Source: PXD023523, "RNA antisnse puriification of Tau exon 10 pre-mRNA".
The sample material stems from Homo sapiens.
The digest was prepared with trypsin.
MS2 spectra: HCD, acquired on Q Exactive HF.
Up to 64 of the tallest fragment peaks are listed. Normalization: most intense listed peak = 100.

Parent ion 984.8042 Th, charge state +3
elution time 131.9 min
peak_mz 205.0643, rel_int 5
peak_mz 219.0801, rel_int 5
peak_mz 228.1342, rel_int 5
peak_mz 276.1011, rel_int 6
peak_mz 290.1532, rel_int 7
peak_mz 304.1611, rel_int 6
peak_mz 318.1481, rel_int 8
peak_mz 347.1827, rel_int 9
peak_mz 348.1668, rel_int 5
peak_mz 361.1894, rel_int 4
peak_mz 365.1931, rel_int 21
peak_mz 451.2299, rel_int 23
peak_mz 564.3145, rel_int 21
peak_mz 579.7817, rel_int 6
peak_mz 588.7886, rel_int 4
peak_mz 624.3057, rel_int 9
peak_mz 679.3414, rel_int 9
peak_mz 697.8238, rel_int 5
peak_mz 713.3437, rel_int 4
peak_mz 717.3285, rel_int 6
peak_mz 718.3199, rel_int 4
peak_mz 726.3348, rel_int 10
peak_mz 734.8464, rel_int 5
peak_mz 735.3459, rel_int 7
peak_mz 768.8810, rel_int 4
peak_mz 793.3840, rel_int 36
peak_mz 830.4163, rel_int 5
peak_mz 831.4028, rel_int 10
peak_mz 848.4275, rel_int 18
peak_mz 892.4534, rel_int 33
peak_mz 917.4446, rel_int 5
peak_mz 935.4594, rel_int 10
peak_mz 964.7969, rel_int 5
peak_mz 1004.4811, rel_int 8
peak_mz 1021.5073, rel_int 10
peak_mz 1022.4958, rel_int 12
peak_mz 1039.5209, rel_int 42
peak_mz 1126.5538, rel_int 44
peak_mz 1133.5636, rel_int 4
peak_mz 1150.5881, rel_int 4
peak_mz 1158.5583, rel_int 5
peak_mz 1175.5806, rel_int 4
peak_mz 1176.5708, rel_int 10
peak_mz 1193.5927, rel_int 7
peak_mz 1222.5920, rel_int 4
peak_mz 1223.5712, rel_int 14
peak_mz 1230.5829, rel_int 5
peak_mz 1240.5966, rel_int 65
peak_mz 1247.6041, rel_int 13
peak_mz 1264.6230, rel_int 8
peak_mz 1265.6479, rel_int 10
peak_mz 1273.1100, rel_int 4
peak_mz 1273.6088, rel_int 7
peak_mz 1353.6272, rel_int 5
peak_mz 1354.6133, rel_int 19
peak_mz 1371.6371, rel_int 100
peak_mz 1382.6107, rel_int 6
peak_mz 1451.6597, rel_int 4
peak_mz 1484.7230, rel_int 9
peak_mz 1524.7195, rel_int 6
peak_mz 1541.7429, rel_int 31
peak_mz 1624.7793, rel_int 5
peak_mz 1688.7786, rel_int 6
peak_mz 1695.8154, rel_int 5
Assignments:
- 205.06: internal-M[Oxidation]G
- 219.08: internal-AM[Oxidation]
- 228.13: b2
- 276.10: internal-AM[Oxidation]G
- 304.16: y2
- 318.15: internal-M[Oxidation]GI
- 347.18: b3-H2O
- 348.17: b3-NH3
- 361.19: internal-FVN
- 365.19: b3
- 451.23: y3
- 564.31: y4
- 588.79: b11-NH3^2
- 624.31: b12-NH3^2
- 679.34: y5
- 697.82: b13-NH3^2
- 717.33: b7-H2O
- 718.32: b7-NH3
- 726.33: b14-NH3^2
- 734.85: b14^2
- 735.35: b7
- 793.38: y6
- 830.42: b8-H2O
- 831.40: b8-NH3
- 848.43: b8
- 892.45: y7
- 917.44: b9-H2O
- 935.46: b9
- 1004.48: b10-H2O
- 1021.51: y8-H2O
- 1022.50: b10
- 1039.52: y8
- 1126.55: y9
- 1175.58: b11-H2O
- 1176.57: b11-NH3
- 1193.59: b11
- 1222.59: y10-H2O
- 1223.57: y10-NH3
- 1240.60: y10
- 1247.60: b12-NH3
- 1264.62: b12
- 1353.63: y11-H2O
- 1354.61: y11-NH3
- 1371.64: y11
- 1451.66: b14-NH3
- 1484.72: y12
- 1524.72: y13-NH3
- 1541.74: y13
- 1624.78: y14-CH4SO
- 1688.78: y14
- 1695.82: y15-CH4SO
First choice: QVHPDTGISSK[Carbamyl]AM[Oxidation]GIMNSFVNDIFER, 0.90
PTMs: carbamylation on K11 and oxidation on M13 | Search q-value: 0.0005 | Order taken from the database: Q1-V2, P4-G7, E25-R26